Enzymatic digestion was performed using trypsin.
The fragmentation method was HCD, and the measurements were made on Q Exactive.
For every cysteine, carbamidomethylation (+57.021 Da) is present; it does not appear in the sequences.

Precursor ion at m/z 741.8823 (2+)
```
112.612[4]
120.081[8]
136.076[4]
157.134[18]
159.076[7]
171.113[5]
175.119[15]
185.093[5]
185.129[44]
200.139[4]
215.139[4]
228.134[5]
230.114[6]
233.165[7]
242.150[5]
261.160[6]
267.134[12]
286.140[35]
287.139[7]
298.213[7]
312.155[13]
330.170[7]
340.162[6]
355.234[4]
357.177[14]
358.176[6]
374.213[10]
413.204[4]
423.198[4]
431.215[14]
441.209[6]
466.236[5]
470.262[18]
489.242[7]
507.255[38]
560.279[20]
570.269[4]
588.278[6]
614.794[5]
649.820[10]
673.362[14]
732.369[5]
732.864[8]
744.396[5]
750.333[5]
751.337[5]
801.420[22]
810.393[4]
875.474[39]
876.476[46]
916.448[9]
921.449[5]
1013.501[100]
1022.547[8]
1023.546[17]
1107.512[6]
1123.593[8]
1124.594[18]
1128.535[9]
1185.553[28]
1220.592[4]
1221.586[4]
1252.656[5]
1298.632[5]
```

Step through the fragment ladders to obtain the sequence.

The precursor's neutral mass is 1481.750 Da, given m/z 741.8823 and charge 2+.

Take water plus a proton (19.018) as the start and read the y series from the C-terminus:
y1 175.119: +156.101 = R
y3 374.213: +199.094 = a mass that would fit A + Q
y4 489.242: +115.029 = D
y5 560.279: +71.037 = A
y6 673.362: +113.083 = L/I
y7 744.396: +71.034 = A
y8 801.420: +57.024 = G
y9 916.448: +115.028 = D
y10 1013.501: +97.053 = P
y11 1128.535: +115.034 = D
y12 1185.553: +57.018 = G
y13 1298.632: +113.079 = L/I
Remainder from the last y ion to MH+: 184.13 = a mass that would fit A + L/I

In the b series, reading runs from the N-terminus and begins at a proton (1.007):
b2 185.129: +184.122 = a mass that would fit A + L/I
b3 298.213: +113.084 = L/I
b4 355.234: +57.021 = G
b5 470.262: +115.028 = D
b 810.393: +340.131 = a stretch that the mass alone does not identify

Result: {184.122}LGDPDGALAD{199.094}R, incomplete where a mass is shown. L is written for L/I.

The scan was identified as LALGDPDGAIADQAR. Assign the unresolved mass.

LA accounts for the 184.122 gap (calc. 184.121).
QA accounts for the 199.094 gap (calc. 199.096).
Peptide mass: 1481.747 Da (calculated).

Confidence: almost certain, 99%
Fragment assignments: y1 175.12 | y3 374.21 | y4 489.24 | y5 560.28 | y6 673.36 | y7 744.40 | y8 801.42 | y9 916.45 | y10 1013.50 | y10^2+ 507.26 | y11 1128.54 | y12 1185.55 | y13 1298.63 | y13^2+ 649.82 | b2 185.13 | b3 298.21 | b4 355.23 | b5 470.26 | b9 810.39 | a2 157.13 | int(LG) 171.11 | int(ALG) 242.15 | int(LGD) 286.14 | int(ALGD) 357.18